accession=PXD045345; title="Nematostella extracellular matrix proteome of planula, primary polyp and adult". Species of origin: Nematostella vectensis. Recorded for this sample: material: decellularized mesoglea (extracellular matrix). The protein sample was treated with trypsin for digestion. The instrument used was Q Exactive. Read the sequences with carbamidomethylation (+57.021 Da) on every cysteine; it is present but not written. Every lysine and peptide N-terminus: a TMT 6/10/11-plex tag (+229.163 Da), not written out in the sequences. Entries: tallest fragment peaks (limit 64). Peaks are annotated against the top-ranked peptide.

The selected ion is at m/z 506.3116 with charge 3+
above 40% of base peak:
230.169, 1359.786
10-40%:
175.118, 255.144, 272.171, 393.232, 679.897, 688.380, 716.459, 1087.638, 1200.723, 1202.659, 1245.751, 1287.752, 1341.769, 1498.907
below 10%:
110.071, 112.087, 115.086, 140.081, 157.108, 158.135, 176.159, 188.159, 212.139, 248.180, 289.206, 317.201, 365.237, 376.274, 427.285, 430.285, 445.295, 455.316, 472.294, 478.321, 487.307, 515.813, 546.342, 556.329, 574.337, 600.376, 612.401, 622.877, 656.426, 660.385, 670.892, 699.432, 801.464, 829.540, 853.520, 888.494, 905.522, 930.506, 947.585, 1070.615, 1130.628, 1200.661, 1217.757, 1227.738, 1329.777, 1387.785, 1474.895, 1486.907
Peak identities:
- 175.118: y1 +R
- 272.171: y2 +P
- 716.459: y4 +SK
- 829.540: y5 +I
- 472.294: y6^2 +N
- 515.813: y7^2 +S
- 1087.638: y8 +G
- 1200.723: y9 +L
- 317.201: b1 +S
- 430.285: b2 +L
- 487.307: b3 +G
- 574.337: b4 +S
- 688.380: b5 +N
- 801.464: b6 +I
- 888.494: b7 +S
- 1245.751: b8 +K
- 157.108: y1-H2O
- 255.144: y2-NH3
- 612.401: y3-NH3
- 699.432: y4-NH3
- 1070.615: y8-NH3
- 556.329: b4-H2O
- 1227.738: b8-H2O
- 289.206: a1
- 546.342: a4
- 660.385: a5
- 1217.757: a8
- 112.087: imm(R-NH3)
- 230.169: cleaved tag
Candidate sequences:
#1 SLGSNISKPR - 0.99
PTMs: only the fixed ones
Theoretical neutral mass: 1515.9139 Da
Error: -0.6 ppm
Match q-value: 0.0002
Measured neutral mass: 1515.913 Da
Stretches of unproven order: none